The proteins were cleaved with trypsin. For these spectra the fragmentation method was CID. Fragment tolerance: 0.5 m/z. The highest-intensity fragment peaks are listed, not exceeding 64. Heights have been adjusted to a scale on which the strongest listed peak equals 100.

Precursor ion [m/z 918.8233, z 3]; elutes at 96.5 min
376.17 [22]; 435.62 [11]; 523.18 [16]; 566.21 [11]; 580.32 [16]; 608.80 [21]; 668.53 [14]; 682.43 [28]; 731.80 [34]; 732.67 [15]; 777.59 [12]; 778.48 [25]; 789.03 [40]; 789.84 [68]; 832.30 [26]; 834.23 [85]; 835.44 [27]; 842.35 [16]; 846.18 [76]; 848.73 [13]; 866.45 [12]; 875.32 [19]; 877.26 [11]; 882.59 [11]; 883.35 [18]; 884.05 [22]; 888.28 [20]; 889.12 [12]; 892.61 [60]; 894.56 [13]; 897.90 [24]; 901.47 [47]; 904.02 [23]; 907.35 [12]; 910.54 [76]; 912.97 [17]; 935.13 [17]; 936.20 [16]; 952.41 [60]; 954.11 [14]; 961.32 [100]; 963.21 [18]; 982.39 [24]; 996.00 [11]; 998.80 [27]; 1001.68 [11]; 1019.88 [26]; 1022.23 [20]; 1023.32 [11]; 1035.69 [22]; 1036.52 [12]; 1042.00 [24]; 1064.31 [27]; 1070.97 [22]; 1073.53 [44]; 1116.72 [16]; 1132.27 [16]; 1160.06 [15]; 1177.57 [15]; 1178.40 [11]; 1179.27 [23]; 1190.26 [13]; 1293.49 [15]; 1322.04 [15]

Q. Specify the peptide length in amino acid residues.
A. Residues: 19.

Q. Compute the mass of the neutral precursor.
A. The m/z less the proton mass (1.00728), all multiplied by 3, is 2753.448 Da.

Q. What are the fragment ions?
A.
- 376.17: y(1)
- 523.18: y(2)
- 580.32: b(7)++
- 608.80: b(8)++
- 682.43: b(9)++
- 731.80: b(10)++
- 789.84: b(11)++
- 834.23: y(5)
- 846.18: b(12)++
- 901.47: b(13)-H2O++
- 910.54: b(13)++
- 912.97: precursor-H2O+++
- 961.32: b(14)++
- 1116.72: b(17)++
- 1177.57: y(8)
- 1178.40: y(8) iso1

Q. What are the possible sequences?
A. (tmt)-EYLC(cam)NLHGFVDIETPTLFK(tmt) (near certain, 99%)